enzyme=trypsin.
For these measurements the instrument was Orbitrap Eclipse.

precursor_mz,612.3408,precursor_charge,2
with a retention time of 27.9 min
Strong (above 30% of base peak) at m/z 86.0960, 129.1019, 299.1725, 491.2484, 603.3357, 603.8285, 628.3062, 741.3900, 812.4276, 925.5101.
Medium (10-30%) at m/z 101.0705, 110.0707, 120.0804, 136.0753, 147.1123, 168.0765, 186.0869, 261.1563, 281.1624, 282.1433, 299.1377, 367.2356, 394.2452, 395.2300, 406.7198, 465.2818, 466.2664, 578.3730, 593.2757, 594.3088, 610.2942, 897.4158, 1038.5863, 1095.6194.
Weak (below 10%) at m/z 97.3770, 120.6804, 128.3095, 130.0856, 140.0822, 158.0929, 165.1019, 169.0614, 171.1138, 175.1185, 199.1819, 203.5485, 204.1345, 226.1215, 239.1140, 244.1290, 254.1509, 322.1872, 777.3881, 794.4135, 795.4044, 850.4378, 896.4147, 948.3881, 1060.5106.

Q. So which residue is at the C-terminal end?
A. Lysine, written K.

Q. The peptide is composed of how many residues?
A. 11 residues long.

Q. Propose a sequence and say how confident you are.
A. QGLIAIHTENK (near certain, 99%)

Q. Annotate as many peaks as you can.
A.
* 147.11 = y1 +K
* 261.16 = y2 +N
* 491.25 = y4 +TE
* 628.31 = y5 +H
* 741.39 = y6 +I
* 812.43 = y7 +A
* 406.72 = y7++
* 925.51 = y8 +I
* 1038.59 = y9 +L
* 1095.62 = y10 +G
* 186.09 = b2 +QG
* 299.17 = b3 +L
* 129.10 = y1-H2O
* 130.09 = y1-NH3
* 244.13 = y2-NH3
* 610.29 = y5-H2O
* 794.41 = y7-H2O
* 795.40 = y7-NH3
* 168.08 = b2-H2O
* 169.06 = b2-NH3
* 281.16 = b3-H2O
* 282.14 = b3-NH3
* 394.25 = b4-H2O
* 395.23 = b4-NH3
* 465.28 = b5-H2O
* 466.27 = b5-NH3
* 578.37 = b6-H2O
* 101.07 = a1
* 158.09 = a2
* 603.34 = precursor-H2O++
* 603.83 = precursor-NH3++
* 171.11 = GL internal
* 239.11 = HT internal
* 322.19 = AIH internal
* 86.10 = L/I immonium
* 110.07 = H immonium